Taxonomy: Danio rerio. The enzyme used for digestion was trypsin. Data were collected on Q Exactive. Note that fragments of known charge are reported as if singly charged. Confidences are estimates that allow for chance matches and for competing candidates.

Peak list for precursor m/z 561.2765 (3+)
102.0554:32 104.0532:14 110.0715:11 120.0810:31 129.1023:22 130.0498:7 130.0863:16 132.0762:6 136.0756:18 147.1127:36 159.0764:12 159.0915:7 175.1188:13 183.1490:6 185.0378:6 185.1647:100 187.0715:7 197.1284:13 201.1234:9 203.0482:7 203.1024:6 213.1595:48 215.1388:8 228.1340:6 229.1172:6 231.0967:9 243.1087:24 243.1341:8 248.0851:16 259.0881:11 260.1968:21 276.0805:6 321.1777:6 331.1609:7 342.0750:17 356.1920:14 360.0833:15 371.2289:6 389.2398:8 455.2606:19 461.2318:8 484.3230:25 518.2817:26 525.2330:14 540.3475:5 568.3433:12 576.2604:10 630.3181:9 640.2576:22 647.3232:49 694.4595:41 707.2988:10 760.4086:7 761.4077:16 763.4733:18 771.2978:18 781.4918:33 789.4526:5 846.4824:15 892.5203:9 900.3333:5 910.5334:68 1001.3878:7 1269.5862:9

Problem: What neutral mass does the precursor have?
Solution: 1680.808 Da, calculated as (m/z − 1.00728) × 3.

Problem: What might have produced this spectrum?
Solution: VINQILTEMDGM(+15.99)SSK (prob. 99%)

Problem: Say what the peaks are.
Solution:
m/z 102.06: imm(E)
m/z 104.05: imm(M)
m/z 129.10: y1-H2O
m/z 130.09: y1-NH3
m/z 147.11: y1
m/z 185.16: a2
m/z 213.16: b2
m/z 321.18: y3
m/z 356.19: internal INQ
m/z 455.26: b4
m/z 461.23: y5-CH4SO
m/z 525.23: y5
m/z 540.35: a5
m/z 568.34: b5
m/z 576.26: y6-CH4SO
m/z 640.26: y6
m/z 707.30: y7-CH4SO
m/z 771.30: y7
m/z 900.33: y8
m/z 1001.39: y9